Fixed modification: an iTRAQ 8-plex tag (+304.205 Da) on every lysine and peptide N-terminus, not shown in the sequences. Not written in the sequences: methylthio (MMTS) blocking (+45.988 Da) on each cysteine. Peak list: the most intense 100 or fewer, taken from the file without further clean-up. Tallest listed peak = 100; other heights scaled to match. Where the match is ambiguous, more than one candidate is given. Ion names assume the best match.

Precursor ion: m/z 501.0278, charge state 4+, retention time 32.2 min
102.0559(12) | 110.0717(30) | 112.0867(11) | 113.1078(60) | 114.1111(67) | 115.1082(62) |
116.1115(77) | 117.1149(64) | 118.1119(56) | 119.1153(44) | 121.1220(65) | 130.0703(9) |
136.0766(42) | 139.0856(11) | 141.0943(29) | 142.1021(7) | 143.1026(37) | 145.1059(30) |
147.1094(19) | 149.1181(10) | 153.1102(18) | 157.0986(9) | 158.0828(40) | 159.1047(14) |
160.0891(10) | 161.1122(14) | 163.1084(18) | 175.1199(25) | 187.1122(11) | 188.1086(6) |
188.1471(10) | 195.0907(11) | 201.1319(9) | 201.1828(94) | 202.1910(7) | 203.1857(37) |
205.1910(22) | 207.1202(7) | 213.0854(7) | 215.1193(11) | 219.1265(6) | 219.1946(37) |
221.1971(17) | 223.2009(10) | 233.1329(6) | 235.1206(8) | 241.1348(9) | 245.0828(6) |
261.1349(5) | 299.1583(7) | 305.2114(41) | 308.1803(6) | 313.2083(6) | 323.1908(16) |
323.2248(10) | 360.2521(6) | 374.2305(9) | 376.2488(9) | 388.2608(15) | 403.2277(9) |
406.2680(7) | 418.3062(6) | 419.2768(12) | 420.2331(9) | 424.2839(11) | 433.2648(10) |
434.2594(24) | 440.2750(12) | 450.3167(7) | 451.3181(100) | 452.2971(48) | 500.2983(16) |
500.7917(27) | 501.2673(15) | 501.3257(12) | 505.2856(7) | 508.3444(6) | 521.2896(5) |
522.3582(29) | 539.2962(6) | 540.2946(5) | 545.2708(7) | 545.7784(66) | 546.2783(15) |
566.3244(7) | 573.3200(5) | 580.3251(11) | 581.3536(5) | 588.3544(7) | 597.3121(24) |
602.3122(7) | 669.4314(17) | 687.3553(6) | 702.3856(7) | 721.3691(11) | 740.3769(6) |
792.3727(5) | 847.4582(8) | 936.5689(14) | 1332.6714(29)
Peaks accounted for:
mz,ion
451.3181,y1 +K
522.3582,y2 +A
669.4314,y3 +F
434.2594,b1 +E
847.4582,b4 +REQ
545.7784,b6(2+) +QD
602.3122,b7(2+) +L
1332.6714,b8 +E
740.3769,b9(2+) +F
505.2856,y6-NH3(2+)
573.3200,b2-NH3
702.3856,b3-NH3
406.2680,a1
102.0559,immonium E
112.0867,immonium R-NH3
113.1078,reporter
114.1111,reporter
115.1082,reporter
116.1115,reporter
117.1149,reporter
118.1119,reporter
119.1153,reporter
121.1220,reporter
546.2783,b6(2+) 13C
Top hit: EREQQDLEFAK, probability 0.99
Modifications: only the fixed ones | Molecular formula: C73[13C]14H141N23[15N]2O28 | Backbone bonds with an ion: 7 of 10 | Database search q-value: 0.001 | Protein match: 26S proteasome non-ATPase regulatory subunit 3 (PSMD3, O43242) | Protein positions: 513-523 | Neutral mass: 2000.082 Da

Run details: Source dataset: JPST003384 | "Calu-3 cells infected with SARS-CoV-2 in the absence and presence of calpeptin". The sample is from Homo sapiens. Conditions of this sample: strain: Calu-3; material: cells. The digest was prepared with trypsin. The mass spectrometer used for acquisition was TripleTOF 5600.